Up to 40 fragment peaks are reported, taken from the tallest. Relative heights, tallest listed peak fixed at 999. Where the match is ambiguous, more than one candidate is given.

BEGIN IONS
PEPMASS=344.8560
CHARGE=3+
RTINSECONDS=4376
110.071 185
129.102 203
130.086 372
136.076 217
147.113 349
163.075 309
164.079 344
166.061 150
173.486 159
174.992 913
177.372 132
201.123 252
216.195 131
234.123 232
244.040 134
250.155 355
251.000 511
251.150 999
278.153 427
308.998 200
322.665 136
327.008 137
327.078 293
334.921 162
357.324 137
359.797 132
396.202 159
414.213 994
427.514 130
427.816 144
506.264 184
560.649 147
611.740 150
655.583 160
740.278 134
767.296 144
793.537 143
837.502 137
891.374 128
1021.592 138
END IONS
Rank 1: IHYLDIMK
ID confidence: 99%
Bond coverage: 5 of 7; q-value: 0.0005; From protein: 1-deoxy-D-xylulose-5-phosphate reductoisomerase (CHLRE_12g546050v5, A0A2K3D6J2); Species: Chlamydomonas reinhardtii; Observed mass: 1031.546 Da; Residues whose order the peaks leave open: I1-H2, D5-I6
Fragment annotation: 110.071 [immonium H] | 129.102 [y(1)-H2O] | 130.086 [y(1)-NH3] | 136.076 [immonium Y] | 147.113 [y(1)] | 251.150 [b(2)] | 278.153 [y(2)] | 396.202 [b(3)-H2O] | 414.213 [b(3)] | 506.264 [y(4)]

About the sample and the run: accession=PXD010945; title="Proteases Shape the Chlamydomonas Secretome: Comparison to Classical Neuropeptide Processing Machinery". The sample comes from Chlamydomonas reinhardtii. Experimental condition: material: soluble secretome of mating gametes; extract: SDS-PAGE gel slice, tryptic digest. The proteins underwent trypsin digestion. The instrument in this experiment was Orbitrap Fusion.